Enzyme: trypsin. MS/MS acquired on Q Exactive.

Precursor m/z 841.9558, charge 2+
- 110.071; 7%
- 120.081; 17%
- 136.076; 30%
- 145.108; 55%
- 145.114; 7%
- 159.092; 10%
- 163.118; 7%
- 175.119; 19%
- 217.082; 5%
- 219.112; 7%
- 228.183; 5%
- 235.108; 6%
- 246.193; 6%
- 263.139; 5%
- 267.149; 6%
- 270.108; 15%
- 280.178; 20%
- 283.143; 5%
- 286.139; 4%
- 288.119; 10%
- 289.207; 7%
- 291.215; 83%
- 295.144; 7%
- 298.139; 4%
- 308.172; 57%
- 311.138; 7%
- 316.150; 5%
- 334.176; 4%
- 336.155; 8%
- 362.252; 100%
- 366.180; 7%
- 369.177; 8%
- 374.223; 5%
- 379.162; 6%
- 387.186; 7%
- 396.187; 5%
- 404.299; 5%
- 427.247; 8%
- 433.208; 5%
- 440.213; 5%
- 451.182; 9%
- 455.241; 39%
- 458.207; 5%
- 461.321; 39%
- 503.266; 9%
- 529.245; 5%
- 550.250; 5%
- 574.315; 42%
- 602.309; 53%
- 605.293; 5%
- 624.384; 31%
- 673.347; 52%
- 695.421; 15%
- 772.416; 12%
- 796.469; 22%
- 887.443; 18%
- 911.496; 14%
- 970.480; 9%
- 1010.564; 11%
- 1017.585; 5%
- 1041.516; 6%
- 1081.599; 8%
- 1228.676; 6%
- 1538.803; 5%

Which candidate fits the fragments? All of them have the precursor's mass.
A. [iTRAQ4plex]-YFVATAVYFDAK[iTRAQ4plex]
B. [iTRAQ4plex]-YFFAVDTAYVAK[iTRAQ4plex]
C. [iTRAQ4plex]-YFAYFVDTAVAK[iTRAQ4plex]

[iTRAQ4plex]-YFFAVDTAYVAK[iTRAQ4plex] (B). Matched b and y ions per candidate: 5 for A, 16 for B and 6 for C.

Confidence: very high
Fragment annotation:
120.08	Imm-F
136.08	Imm-Y
145.11	intact tag
217.08	internal DT
219.11	internal FA
235.11	internal AY
263.14	internal YV
267.15	internal FF-CO
270.11	internal DTA-H2O
280.18	a1
286.14	internal AVD
288.12	internal DTA
291.22	y1
295.14	internal FF
298.14	internal VDT-H2O
308.17	b1
316.15	internal VDT
334.18	internal AYV
336.16	internal TAY
362.25	y2
366.18	internal FFA
387.19	internal AVDT
427.25	a2
433.21	internal FAVD
451.18	internal DTAY
455.24	b2
461.32	y3
574.32	a3
602.31	b3
624.38	y4
673.35	b4
695.42	y5
772.42	b5
796.47	y6
887.44	b6
911.50	y7
970.48	b7-H2O
1010.56	y8
1041.52	b8-H2O
1081.60	y9
1228.68	y10